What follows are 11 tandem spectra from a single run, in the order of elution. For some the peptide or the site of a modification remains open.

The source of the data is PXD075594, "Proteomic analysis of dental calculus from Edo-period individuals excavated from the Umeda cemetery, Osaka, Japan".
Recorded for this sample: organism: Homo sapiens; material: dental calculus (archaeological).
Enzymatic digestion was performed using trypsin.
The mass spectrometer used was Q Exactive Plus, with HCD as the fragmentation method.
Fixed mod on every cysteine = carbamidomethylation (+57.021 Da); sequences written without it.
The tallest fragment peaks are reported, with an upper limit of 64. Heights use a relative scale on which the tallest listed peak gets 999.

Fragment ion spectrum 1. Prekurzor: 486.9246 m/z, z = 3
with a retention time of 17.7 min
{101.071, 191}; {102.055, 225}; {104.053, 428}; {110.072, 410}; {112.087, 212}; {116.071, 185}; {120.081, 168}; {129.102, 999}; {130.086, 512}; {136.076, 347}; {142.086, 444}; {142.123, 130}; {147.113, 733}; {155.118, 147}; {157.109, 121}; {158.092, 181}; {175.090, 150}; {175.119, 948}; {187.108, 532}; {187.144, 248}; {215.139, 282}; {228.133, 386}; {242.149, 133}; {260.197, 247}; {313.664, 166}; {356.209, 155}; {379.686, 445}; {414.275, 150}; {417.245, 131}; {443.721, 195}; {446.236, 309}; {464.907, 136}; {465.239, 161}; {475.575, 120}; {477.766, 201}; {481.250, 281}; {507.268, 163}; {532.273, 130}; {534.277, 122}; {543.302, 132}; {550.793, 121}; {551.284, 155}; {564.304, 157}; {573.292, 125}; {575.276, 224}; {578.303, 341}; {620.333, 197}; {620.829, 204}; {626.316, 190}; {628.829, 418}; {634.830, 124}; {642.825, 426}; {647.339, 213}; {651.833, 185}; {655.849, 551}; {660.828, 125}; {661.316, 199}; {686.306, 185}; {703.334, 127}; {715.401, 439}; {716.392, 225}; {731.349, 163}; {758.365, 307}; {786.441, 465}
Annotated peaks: y1 at 175.12, y4 at 446.24, y5 at 575.28, y6 at 703.33, y9(2+) at 550.79, b8(2+) at 507.27, b10(2+) at 578.30, b11(2+) at 642.83, y1-H2O at 157.11, y1-NH3 at 158.09, y6-NH3 at 686.31, y10-NH3(2+) at 620.33, y11-NH3(2+) at 655.85, b5-NH3 at 626.32, b5-NH3(2+) at 313.66, b9-NH3(2+) at 534.28, a2 at 175.09, parent-NH3(3+) at 481.25, immonium Q at 101.07, immonium E at 102.06, immonium M at 104.05, immonium R-NH3 at 112.09, y10-NH3(2+) 13C at 620.83
Hits:
- MARQRLQEAAER - 0.95
PTMs: none | Bond coverage: 6 of 11 | Observed mass: 1457.752 Da

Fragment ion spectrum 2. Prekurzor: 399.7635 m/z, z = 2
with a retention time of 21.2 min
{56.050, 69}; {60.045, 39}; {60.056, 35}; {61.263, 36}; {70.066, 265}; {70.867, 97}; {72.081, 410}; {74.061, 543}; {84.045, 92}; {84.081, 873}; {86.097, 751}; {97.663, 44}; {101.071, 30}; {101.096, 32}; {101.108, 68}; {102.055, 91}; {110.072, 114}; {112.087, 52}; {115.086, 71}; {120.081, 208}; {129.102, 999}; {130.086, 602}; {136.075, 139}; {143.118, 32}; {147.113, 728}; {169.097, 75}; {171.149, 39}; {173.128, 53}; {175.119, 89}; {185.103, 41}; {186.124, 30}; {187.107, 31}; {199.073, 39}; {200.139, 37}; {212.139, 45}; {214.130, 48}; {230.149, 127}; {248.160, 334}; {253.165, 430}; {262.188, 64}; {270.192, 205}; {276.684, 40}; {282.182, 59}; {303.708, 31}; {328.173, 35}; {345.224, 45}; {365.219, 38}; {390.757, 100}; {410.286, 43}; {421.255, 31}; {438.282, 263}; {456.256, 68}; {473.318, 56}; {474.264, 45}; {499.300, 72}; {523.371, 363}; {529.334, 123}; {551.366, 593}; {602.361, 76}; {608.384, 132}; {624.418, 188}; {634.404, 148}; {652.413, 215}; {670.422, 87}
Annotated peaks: y1 at 147.11, y2 at 248.16, y5 at 529.33, b2 at 270.19, b4 at 438.28, b5 at 551.37, b6 at 652.41, y1-H2O at 129.10, y1-NH3 at 130.09, y2-H2O at 230.15, b2-NH3 at 253.17, b4-NH3 at 421.26, b6-H2O at 634.40, a4 at 410.29, a5 at 523.37, a6 at 624.42, parent-H2O(2+) at 390.76, internal-PA at 169.10, internal-PAL at 282.18, immonium P at 70.07, immonium T at 74.06, immonium K-NH3 at 84.08, immonium L/I at 86.10, immonium K at 101.11, immonium R-NH3 at 112.09
Hits:
- IRPALTK - 0.45
Observed mass: 797.512 Da

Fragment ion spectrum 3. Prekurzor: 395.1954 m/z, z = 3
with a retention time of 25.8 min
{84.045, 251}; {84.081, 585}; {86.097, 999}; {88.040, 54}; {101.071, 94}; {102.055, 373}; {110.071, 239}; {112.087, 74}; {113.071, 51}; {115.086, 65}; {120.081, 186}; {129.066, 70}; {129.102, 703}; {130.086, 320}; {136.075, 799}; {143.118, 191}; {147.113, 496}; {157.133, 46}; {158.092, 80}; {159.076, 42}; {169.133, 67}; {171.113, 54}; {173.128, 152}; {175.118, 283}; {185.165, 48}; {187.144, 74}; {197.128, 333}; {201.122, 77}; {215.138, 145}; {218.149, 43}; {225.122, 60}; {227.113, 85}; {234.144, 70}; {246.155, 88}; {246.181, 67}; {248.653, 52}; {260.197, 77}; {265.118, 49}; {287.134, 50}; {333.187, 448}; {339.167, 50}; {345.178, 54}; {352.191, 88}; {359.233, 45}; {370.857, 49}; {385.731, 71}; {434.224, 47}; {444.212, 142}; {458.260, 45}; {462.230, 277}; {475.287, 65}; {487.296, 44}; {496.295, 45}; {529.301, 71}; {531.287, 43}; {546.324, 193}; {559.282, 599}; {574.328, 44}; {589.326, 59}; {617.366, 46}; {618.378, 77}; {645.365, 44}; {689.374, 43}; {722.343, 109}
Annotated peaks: y1 at 175.12, y2 at 246.16, y3 at 333.19, y4 at 462.23, b5 at 559.28, b6 at 722.34, y1-NH3 at 158.09, b2-NH3 at 227.11, a5 at 531.29, immonium E-H2O at 84.05, immonium L/I at 86.10, immonium D at 88.04, immonium E at 102.06, immonium R-NH3 at 112.09, immonium Y at 136.08
Hits:
- SRLSDYESAR - 0.90
PTMs: none | Bond coverage: 5 of 9 | Observed mass: 1182.564 Da

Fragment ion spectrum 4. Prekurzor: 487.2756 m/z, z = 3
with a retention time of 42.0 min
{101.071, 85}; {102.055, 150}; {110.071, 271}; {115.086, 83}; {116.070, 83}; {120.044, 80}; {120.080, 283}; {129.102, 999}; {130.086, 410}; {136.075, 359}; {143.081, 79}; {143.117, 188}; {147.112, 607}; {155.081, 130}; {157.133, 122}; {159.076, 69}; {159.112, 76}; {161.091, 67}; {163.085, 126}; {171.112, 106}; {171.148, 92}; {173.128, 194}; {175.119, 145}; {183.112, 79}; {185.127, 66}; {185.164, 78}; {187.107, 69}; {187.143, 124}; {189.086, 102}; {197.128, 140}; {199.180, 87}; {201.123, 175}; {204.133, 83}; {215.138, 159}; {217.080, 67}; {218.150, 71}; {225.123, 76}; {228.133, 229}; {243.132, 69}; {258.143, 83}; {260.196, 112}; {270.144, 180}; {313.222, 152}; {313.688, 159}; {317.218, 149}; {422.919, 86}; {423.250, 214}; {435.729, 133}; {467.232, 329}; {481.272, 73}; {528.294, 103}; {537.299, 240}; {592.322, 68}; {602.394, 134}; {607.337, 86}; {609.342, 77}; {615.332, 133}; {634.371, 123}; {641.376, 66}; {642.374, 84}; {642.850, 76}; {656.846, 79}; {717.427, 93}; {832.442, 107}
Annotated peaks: no ion series assigned
Hits: no reliable match
Observed mass: 1458.805 Da

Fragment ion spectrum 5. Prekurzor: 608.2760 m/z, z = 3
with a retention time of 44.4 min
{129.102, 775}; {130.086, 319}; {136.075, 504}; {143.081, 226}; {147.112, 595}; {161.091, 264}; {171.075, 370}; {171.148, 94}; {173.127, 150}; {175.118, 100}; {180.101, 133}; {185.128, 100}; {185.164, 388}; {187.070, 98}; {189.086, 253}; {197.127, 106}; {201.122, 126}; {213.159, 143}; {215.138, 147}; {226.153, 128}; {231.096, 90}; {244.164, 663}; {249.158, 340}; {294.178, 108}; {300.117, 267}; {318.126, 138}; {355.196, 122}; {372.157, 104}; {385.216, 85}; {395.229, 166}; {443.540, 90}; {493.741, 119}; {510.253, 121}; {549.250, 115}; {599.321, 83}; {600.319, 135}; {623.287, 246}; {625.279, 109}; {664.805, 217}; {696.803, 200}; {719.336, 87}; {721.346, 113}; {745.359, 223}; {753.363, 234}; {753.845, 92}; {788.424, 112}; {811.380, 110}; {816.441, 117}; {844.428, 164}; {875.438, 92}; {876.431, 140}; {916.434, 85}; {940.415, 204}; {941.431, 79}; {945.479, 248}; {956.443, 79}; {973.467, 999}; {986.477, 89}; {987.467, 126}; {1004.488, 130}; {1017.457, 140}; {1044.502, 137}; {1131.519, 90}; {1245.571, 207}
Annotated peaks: no ion series assigned
Hits: unknown
Observed mass: 1821.806 Da

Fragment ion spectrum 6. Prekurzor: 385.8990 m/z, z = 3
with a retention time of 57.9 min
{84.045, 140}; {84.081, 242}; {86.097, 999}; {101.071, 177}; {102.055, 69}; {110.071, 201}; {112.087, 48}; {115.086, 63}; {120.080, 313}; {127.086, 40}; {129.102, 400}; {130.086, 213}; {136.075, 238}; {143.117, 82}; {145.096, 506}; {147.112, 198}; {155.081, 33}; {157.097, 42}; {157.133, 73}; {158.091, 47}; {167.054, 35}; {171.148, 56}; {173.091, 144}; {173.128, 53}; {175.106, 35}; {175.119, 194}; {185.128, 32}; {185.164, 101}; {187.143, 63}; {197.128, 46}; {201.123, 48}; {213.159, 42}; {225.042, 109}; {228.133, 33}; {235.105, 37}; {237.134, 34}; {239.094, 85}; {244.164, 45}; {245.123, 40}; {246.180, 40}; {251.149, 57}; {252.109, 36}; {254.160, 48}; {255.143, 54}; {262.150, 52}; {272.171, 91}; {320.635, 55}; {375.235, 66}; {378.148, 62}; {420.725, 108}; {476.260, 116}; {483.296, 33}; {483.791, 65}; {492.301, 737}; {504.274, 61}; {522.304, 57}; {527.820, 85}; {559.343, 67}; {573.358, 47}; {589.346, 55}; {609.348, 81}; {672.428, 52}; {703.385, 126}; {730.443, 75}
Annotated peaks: y1 at 175.12, y2 at 262.15, y3 at 375.24, y4 at 504.27, y6 at 730.44, y8(2+) at 492.30, y9(2+) at 527.82, b2 at 173.09, y1-NH3 at 158.09, y2-NH3 at 245.12, y8-H2O(2+) at 483.30, y8-NH3(2+) at 483.79, b2-H2O at 155.08, b5-NH3 at 522.30, a2 at 145.10, internal-LS-CO at 173.13, internal-LS at 201.12, internal-PR at 254.16, immonium E-H2O at 84.05, immonium L/I at 86.10, immonium E at 102.06, immonium R-NH3 at 112.09
Hits:
- TAPRLIELSR - 0.98
PTMs: none | Bond coverage: 7 of 9 | Observed mass: 1154.675 Da

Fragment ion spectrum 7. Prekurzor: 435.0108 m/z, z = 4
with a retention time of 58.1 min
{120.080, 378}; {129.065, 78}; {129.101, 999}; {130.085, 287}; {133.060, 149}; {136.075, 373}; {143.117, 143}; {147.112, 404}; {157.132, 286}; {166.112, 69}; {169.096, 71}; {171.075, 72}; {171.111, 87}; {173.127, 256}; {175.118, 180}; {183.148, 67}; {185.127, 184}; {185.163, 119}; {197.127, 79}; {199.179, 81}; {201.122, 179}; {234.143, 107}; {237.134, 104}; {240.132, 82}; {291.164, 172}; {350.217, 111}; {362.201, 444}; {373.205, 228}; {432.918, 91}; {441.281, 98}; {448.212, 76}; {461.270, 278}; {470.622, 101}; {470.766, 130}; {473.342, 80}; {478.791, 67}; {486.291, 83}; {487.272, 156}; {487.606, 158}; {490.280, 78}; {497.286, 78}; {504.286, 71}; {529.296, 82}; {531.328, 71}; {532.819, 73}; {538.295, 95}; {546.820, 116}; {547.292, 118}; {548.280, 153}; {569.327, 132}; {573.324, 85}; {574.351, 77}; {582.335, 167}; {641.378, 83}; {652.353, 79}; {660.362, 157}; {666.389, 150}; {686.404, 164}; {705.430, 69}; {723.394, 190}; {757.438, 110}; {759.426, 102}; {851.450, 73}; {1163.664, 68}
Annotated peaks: y1 at 147.11, y2 at 234.14, y3 at 291.16, y4 at 362.20, y5 at 461.27, y6 at 574.35, y13(3+) at 432.92, b2 at 185.13, b4 at 441.28, b9(2+) at 497.29, b10(2+) at 546.82, b11 at 1163.66, b11(2+) at 582.34, y1-H2O at 129.10, y1-NH3 at 130.09, b11-H2O(2+) at 573.32, a2 at 157.13, internal-PARPMV at 652.35
Hits:
- ALKQPARPMVAIVAGSK - 0.99
PTMs: none | Bond coverage: 10 of 16 | Observed mass: 1736.014 Da

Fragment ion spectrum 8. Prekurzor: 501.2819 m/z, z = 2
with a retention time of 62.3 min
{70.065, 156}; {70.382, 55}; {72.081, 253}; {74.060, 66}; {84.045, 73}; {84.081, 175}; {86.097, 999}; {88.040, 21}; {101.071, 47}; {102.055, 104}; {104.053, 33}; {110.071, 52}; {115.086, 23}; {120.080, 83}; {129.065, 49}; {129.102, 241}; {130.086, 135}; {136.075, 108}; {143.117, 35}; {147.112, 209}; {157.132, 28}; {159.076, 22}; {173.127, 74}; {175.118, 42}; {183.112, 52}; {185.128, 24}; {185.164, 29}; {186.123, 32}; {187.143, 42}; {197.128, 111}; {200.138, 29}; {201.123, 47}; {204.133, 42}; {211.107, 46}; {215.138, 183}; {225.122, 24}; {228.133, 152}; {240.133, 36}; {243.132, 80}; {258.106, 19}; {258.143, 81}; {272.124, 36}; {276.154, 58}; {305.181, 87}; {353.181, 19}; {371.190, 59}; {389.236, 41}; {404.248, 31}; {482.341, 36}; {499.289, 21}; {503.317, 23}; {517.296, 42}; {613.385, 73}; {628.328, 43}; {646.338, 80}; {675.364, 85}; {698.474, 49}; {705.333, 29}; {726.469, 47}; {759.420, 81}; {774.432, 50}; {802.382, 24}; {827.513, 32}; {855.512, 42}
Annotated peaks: y1 at 147.11, y2 at 204.13, y3 at 305.18, y4 at 404.25, y5 at 503.32, y7 at 675.36, y8 at 774.43, b2 at 228.13, y1-H2O at 129.10, y1-NH3 at 130.09, y2-H2O at 186.12, b2-NH3 at 211.11, a2 at 200.14, internal-TG at 159.08, internal-VT-CO at 173.13, internal-VT-H2O at 183.11, internal-VT at 201.12, internal-VTG-H2O at 240.13, internal-VTG at 258.14, internal-VGD at 272.12, internal-VGDV at 371.19, immonium V at 72.08, immonium T at 74.06, immonium K-NH3 at 84.08, immonium L/I at 86.10, immonium D at 88.04
Hits:
- LNVGDVVTGK - 0.90
PTMs: none | Bond coverage: 7 of 9 | Observed mass: 1000.549 Da
Further peaks fit a co-eluting peptide: RLIVMLEK, 2+, precursor 501.31. Ions: y2 at 276.15, y3 at 389.24, b4 at 482.34, b5 at 613.39, b6 at 726.47, b7 at 855.51

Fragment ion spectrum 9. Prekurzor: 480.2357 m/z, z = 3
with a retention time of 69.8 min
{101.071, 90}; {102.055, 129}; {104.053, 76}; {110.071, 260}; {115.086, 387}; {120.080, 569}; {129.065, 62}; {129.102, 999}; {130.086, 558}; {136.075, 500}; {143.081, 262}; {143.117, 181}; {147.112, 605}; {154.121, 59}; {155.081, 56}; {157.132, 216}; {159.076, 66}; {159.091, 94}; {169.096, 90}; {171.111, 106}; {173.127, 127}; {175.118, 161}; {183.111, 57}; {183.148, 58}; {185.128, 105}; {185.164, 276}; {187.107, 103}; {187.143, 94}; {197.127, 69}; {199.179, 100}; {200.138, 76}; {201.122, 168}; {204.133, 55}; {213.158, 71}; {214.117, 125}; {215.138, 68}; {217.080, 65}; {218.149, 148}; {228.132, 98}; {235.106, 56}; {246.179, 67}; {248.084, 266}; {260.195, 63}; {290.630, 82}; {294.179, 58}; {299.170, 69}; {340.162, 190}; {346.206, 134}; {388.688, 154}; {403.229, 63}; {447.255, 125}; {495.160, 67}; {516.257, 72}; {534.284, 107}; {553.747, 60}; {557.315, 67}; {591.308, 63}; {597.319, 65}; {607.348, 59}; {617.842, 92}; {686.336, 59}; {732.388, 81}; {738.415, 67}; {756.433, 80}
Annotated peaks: no ion series assigned
Hits: unidentified
Observed mass: 1437.685 Da

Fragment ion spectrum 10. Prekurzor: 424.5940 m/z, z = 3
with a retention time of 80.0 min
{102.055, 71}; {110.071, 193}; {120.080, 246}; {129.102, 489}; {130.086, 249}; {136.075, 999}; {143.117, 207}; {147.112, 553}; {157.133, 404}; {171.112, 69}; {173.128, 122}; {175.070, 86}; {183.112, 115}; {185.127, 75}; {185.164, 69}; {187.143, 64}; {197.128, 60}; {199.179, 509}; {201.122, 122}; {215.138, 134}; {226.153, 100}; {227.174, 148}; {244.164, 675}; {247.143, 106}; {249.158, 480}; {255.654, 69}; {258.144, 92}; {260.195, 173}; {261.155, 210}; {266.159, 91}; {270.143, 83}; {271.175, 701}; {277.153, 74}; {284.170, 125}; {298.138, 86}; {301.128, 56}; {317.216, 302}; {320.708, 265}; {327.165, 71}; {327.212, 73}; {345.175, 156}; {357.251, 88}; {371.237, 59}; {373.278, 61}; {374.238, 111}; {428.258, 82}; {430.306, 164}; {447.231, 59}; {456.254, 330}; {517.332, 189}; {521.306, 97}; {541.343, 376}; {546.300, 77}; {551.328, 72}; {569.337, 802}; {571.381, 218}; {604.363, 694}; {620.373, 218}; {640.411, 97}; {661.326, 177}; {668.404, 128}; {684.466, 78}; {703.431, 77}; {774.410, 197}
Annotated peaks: y1 at 147.11, y2 at 260.20, y3 at 317.22, y5 at 517.33, y6 at 604.36, y7 at 703.43, y10(2+) at 551.33, b2 at 171.11, b3 at 327.21, b4 at 456.25, b5 at 569.34, b6 at 668.40, y1-H2O at 129.10, y1-NH3 at 130.09, a2 at 143.12, a4 at 428.26, a5 at 541.34, a6 at 640.41, internal-SLG at 258.14, internal-SSLG at 345.18, immonium E at 102.06
Hits:
- AVRELVSSLGLK - 0.99
PTMs: none | Bond coverage: 9 of 11 | Observed mass: 1270.760 Da

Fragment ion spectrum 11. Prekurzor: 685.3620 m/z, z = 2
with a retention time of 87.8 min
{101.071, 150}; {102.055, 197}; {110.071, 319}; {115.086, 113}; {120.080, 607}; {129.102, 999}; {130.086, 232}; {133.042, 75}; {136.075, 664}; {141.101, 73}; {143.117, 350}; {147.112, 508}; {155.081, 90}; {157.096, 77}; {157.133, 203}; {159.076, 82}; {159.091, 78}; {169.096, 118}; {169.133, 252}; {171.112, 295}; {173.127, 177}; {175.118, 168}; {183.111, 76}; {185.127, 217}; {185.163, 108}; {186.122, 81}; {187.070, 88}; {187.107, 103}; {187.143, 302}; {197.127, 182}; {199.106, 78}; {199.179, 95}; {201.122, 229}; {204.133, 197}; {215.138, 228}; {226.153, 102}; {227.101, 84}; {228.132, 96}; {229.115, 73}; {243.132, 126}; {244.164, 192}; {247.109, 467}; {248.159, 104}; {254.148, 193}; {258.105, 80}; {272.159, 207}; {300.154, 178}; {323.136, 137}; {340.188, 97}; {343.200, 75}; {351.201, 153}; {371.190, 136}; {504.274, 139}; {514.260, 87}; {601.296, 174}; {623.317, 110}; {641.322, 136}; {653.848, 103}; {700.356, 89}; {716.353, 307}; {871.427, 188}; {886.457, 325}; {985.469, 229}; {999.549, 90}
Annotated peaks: y1 at 147.11, y2 at 204.13, y3 at 351.20, y4 at 514.26, y5 at 601.30, y6 at 700.36, y8 at 871.43, y9 at 985.47, b2 at 171.11, b3 at 272.16, y1-H2O at 129.10, y1-NH3 at 130.09, y2-H2O at 186.12, y2-NH3 at 187.11, b3-H2O at 254.15, a2 at 143.12, a3 at 244.16, immonium F at 120.08, immonium Y at 136.08
Hits:
- GLTLNGNVSYFGK - 0.99
PTMs: none | Bond coverage: 10 of 12 | Observed mass: 1368.709 Da